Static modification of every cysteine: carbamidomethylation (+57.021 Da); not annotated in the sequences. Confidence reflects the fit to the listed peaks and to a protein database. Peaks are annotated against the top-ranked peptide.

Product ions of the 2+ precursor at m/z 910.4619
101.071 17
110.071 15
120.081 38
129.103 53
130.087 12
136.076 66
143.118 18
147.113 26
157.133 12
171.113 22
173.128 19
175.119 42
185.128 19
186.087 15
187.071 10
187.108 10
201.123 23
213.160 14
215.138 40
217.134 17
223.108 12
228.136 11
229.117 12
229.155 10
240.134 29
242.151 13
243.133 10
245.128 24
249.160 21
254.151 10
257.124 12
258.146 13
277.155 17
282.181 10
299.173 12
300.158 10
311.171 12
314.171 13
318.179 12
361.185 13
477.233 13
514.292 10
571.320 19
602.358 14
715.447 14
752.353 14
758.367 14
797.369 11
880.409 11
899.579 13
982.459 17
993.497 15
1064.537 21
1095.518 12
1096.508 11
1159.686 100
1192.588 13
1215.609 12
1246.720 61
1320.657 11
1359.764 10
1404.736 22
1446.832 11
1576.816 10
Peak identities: imm(Q) = 101.071, imm(Y) = 136.076, a2 = 143.118, b2 = 171.113, y1 = 175.119, b3 = 300.158, y3 = 361.185, y6 = 752.353, y7 = 880.409, y8 = 993.497, y9 = 1064.537, y10 = 1192.588, y11 = 1320.657
Top hit: VAESLQQALQYLDADR
Assignment confidence: 0.99
Theoretical neutral mass: 1818.9112 Da
Error: -1.1 ppm
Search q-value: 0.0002
From protein: Glutamine synthetase (glnAv, Q9KNJ2)
Location: 411-426
Taxon: Vibrio cholerae
Precursor neutral mass: 1818.909 Da
Residues the ladder does not order: V1-A2, S4-L5, Y11-D13, A14-D15

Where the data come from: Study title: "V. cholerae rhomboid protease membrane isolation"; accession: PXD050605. Sampled organism(s): Vibrio cholerae O1 biovar El Tor str. N16961. Experimental condition: strain: N16961; material: membrane fraction; fraction: gel band 10. Proteolysis: trypsin. Instrument of acquisition: Orbitrap Fusion Lumos.